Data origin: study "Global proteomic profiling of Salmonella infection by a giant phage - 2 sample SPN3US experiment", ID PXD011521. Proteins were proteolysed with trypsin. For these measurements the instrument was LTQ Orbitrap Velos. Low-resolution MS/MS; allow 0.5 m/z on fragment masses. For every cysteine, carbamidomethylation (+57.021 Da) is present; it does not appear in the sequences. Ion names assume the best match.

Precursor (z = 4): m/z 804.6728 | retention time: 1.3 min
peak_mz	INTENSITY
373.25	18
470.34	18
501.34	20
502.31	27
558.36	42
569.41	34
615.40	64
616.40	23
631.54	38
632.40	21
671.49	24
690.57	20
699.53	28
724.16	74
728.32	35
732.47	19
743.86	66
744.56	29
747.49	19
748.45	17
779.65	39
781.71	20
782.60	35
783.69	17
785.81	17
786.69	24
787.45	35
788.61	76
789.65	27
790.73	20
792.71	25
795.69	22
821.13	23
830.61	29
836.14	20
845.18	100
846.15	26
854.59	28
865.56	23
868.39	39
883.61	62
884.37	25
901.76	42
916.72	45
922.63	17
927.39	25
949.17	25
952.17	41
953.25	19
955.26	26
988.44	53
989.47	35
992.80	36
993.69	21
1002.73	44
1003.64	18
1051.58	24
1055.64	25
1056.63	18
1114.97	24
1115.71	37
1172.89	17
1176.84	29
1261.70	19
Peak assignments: {"373.25": "y3 +PTR", "502.31": "y4 +E", "615.40": "y5 +L", "728.32": "y6 +L", "865.56": "y7 +H", "1051.58": "y9 +AD", "1261.70": "y11 +PL", "631.54": "y11(2+)", "724.16": "y13(2+) +GK", "788.61": "y14(2+) +E", "845.18": "y15(2+) +L", "901.76": "y16(2+) +L", "952.17": "y17(2+) +T", "1002.73": "y18(2+) +T", "1114.97": "y20(2+) +PQ", "743.86": "y20(3+)", "1172.89": "y21(2+) +D", "883.61": "y24(3+) +SGC", "916.72": "y25(3+) +V", "821.13": "b15(2+)", "854.59": "y23(3+) or b8-H2O", "616.40": "y5 M+1"}
Assignment: KIINVSGCDPQTTLLEGKPLADHLLEPTR
Confidence: 0.90
Modifications: only the fixed ones
Monoisotopic mass: 3214.7020 Da
Intensity explained: 46%
Observed mass: 3214.662 Da